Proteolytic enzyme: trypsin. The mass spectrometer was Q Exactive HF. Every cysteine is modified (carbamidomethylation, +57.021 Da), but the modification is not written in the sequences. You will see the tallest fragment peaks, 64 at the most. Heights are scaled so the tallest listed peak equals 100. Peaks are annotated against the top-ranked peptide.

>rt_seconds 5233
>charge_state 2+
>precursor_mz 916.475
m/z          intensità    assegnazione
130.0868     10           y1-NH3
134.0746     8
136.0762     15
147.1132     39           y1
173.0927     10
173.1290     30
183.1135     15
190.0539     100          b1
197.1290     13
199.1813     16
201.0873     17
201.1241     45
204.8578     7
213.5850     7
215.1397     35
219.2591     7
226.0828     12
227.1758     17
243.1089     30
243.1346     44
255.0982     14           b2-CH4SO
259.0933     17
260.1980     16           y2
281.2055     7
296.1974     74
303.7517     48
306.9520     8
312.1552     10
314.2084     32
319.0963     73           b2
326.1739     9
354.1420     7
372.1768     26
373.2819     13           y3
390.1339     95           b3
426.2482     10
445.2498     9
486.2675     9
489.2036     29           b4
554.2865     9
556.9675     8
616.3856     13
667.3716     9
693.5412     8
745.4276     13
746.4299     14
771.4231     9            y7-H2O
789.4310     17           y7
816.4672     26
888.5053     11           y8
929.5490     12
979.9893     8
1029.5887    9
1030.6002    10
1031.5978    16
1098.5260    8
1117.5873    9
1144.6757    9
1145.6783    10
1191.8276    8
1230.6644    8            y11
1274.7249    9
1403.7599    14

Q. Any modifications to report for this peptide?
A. Yes, specifically acetylation on the N-terminus and oxidation on M1.

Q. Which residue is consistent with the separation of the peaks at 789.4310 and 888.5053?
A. Peak-to-peak difference 99.0743; matches valine (V), residue mass 99.0684.

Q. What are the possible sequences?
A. [+42.0106]-M[+15.9949]EAVLNEVVSVDDLLK
Probability: 99%

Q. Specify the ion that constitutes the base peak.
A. The peak at m/z 190.0539 is assigned to b1, which represents the first residue (M), charge 1+.

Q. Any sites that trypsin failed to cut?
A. There are none.

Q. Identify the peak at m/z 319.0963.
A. Assignment for m/z 319.0963: b2, i.e. the first 2 residues (ME), charge 1+.